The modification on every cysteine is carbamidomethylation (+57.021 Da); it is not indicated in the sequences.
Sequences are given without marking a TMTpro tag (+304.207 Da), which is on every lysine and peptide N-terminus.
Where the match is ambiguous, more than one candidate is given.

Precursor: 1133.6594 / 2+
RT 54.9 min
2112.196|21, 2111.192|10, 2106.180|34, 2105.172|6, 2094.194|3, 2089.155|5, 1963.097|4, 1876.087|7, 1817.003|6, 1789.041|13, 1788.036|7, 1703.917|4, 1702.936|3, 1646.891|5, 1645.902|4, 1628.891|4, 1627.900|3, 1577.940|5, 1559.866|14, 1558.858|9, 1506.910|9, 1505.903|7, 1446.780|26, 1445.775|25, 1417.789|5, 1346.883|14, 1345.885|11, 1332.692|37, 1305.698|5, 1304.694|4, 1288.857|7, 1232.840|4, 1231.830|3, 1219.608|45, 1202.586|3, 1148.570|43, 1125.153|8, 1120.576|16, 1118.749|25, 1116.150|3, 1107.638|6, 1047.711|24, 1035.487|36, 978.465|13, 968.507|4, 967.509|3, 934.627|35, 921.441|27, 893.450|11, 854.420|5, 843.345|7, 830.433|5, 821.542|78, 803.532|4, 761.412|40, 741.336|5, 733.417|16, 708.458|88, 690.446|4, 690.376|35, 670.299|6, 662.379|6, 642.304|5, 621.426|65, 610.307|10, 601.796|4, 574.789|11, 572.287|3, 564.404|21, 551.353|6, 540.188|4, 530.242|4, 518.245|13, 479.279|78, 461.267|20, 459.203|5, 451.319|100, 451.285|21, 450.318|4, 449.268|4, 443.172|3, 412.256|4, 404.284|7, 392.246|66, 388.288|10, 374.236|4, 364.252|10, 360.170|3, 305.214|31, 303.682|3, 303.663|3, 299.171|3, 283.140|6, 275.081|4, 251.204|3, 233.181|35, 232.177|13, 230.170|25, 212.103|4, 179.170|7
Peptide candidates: {"SSPNACGGIALILSGLK": 0.99}
Modified residues: only the fixed ones
Monoisotopic mass: 2265.3012 Da
Mass error: +1.4 ppm
Peptide ends: one end was not made by the enzyme
Order not fixed by the main ion series: P3-N4
Ions assigned: 451.319 y1, 564.404 y2, 621.426 y3, 708.458 y4, 821.542 y5, 934.627 y6, 1047.711 y7, 1118.749 y8, 1231.830 y9, 1288.857 y10, 1345.885 y11, 1505.903 y12, 1788.036 y15, 392.246 b1, 479.279 b2, 690.376 b4, 761.412 b5, 921.441 b6, 978.465 b7, 1035.487 b8, 1148.570 b9, 1219.608 b10, 1332.692 b11, 1445.775 b12, 1558.858 b13, 1645.902 b14, 690.446 y4-H2O, 803.532 y5-H2O, 461.267 b2-H2O, 1202.586 b10-NH3, 364.252 a1, 451.285 a2, 662.379 a4, 733.417 a5, 893.450 a6, 1120.576 a9, 1304.694 a11, 1417.789 a12, 1125.153 p-NH3 2+, 212.103 int. PN, 275.081 int. CGG, 283.140 int. PNA, 299.171 int. GGIA, 443.172 int. PNAC, 305.214 whole tag, 1232.840 y9 isotope, 1305.698 a11 isotope, 1346.883 y11 isotope, 1446.780 b12 isotope, 1506.910 y12 isotope, 1559.866 b13 isotope, 1789.041 y15 isotope

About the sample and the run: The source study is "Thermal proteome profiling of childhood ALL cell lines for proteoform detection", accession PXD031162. The sample comes from Homo sapiens. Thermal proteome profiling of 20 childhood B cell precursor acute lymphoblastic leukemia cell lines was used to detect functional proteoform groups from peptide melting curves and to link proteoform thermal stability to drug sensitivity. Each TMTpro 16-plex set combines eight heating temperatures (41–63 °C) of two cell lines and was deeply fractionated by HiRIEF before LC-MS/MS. Proteolytic enzyme: trypsin. Data were collected with HCD fragmentation on Q Exactive HF.